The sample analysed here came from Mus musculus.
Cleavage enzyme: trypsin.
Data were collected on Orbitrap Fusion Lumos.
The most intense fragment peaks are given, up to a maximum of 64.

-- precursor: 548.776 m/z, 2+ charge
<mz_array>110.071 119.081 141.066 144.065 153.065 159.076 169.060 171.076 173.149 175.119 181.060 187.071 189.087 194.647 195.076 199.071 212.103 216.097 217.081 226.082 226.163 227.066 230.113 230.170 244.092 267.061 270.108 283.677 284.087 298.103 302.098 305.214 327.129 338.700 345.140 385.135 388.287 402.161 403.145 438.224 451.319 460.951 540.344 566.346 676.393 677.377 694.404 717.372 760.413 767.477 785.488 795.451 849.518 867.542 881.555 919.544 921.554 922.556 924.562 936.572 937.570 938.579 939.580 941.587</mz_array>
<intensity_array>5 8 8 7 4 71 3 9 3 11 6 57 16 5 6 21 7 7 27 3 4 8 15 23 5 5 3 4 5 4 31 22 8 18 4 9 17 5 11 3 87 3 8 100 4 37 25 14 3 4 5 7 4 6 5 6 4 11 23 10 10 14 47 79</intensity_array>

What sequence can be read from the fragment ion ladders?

Charge 2+ and m/z 548.776 put the neutral mass of the precursor at 1095.537 Da.

y series read C-terminus first; origin at water plus a proton (19.018):
y1 451.319: +432.301 = K(+304.21)
y2 566.346: +115.027 = D
y3 694.404: +128.058 = Q
y4 795.451: +101.047 = T
MH+ exceeds the last y ion by 301.09, corresponding to possibly D + W

In the b series, reading runs from the N-terminus and begins at a proton (1.007):
b 187.071: +186.064 = possibly W, or A + D, or E + G
b 302.098: +115.027 = D
b 403.145: +101.047 = T
Subtracting water and the last b ion from MH+: 675.39 = unidentified residues

What the steps support is [186.064 Da]DTQDK(tmtpro); they leave the rest open.

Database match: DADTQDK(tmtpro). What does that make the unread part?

The gap of 186.064 is DA, calculated 186.064.
Calculated mass 1095.537 Da; observed 1095.537 Da.

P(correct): 0.98
Matched peaks:
a2+	159.076
b2-H2O+	169.060
b2+	187.071
internal DT-CO	189.087
internal DT-H2O	199.071
internal TQ-H2O	212.103
internal QD-CO	216.097
internal DT	217.081
internal TQ	230.113
internal QD	244.092
b3-H2O+	284.087
b3+	302.098
intact tag	305.214
internal DTQ-H2O	327.129
internal DTQ	345.140
b4-H2O+	385.135
b4+	403.145
y1+	451.319
y2+	566.346
y3-H2O+	676.393
y3-NH3+	677.377
y3+	694.404
y4+	795.451